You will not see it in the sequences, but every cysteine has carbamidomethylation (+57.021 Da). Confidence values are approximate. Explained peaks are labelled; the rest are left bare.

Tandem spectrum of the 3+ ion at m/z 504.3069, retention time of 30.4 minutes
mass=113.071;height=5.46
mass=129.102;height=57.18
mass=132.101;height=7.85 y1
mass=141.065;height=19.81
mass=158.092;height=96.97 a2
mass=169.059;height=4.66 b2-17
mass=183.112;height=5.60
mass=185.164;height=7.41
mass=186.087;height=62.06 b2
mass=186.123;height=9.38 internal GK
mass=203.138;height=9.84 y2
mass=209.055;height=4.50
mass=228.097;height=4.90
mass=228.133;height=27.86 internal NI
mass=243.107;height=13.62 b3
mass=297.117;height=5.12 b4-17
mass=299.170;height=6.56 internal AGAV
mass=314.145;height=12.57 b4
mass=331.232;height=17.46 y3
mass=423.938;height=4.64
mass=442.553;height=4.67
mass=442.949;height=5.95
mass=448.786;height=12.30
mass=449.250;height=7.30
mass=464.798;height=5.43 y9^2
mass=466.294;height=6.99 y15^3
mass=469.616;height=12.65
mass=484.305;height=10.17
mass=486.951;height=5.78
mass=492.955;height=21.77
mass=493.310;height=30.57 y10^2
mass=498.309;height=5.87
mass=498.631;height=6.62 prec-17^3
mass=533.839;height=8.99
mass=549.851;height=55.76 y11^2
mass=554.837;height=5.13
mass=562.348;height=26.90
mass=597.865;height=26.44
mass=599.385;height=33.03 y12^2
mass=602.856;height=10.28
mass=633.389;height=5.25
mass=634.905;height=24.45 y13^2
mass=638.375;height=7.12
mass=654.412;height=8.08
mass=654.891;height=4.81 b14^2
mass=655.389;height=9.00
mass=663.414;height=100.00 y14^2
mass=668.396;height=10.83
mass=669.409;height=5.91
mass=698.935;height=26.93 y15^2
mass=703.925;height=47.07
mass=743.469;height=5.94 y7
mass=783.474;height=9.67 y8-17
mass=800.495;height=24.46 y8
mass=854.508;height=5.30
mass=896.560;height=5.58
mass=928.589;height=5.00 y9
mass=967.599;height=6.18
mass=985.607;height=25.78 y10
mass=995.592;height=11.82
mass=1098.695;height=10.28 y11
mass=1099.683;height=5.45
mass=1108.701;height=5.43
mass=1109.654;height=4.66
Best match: NAGAVIGKGGKNIKAL [near certain, 99%]
Monoisotopic mass: 1509.8991 Da | Error: -0.2 ppm | Observed mass: 1509.899 Da

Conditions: Material from Homo sapiens was analysed. Which fragmentation method? HCD.